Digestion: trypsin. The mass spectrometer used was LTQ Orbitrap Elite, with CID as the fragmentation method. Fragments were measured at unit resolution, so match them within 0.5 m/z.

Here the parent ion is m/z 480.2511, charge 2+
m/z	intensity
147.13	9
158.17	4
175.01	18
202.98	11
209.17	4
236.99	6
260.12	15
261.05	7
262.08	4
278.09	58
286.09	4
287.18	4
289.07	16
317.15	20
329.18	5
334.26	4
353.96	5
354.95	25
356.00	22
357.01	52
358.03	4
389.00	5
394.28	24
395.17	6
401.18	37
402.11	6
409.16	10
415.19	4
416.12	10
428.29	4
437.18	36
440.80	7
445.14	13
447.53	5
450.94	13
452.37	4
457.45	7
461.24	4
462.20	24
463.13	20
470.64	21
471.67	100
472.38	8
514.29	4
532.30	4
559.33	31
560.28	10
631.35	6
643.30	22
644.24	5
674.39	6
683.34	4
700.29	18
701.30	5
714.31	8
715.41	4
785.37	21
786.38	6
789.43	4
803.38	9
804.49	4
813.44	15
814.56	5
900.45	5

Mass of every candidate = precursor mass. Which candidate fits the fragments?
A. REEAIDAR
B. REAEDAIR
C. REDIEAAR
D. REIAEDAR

C, sequence REDIEAAR. Counting the matched b and y ions gives 9 for A, 7 for B, 12 for C and 9 for D.

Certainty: 99%
Labelled peaks: 471.67 (precursor-H2O++); 401.18 (b3); 559.33 (y5); 643.30 (b5); 785.37 (b7); 317.15 (y3); 175.01 (y1); 560.28 (y5 iso1); 803.38 (y7); 714.31 (b6); 402.11 (b3 iso1); 674.39 (y6); 644.24 (b5 iso1); 804.49 (y7 iso1); 286.09 (b2); 715.41 (b6 iso1); 158.17 (y1-NH3); 428.29 (y4-H2O); 514.29 (b4)